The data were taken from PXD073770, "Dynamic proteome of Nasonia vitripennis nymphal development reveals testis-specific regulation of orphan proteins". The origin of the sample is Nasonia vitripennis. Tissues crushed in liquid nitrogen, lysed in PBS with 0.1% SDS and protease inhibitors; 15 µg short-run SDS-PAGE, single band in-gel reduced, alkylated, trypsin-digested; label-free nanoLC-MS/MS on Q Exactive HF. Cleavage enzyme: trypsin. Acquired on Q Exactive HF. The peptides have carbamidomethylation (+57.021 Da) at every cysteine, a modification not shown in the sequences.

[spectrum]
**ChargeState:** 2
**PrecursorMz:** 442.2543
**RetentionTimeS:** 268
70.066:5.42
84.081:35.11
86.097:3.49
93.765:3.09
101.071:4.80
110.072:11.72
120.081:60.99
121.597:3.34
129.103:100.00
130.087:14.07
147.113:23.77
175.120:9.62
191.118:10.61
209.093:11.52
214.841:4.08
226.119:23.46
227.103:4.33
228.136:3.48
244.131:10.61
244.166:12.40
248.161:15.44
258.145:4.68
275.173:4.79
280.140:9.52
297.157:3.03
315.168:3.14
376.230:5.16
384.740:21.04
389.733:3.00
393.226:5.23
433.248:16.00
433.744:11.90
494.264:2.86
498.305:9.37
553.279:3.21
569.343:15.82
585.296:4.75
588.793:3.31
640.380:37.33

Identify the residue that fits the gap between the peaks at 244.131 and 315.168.
Gap of 71.037 observed, consistent with residue mass 71.037 for alanine (A).

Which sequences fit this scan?
DKAAHLTK
ID confidence: 0.99

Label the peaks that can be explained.
- 84.081: imm. K-NH3
- 86.097: imm. L/I
- 110.072: imm. H
- 129.103: y1-H2O
- 130.087: y1-NH3
- 147.113: y1
- 226.119: b2-H2O
- 227.103: b2-NH3
- 244.131: b2
- 248.161: y2
- 280.140: internal AAH
- 297.157: b3-H2O
- 315.168: b3
- 376.230: y7-NH3++
- 384.740: y7++
- 393.226: internal AAHL
- 433.248: parent-H2O++
- 433.744: parent-NH3++
- 498.305: y4
- 569.343: y5
- 640.380: y6

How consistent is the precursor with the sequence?
Referenced to the computed m/z of 442.2534, the error is +2.0 ppm.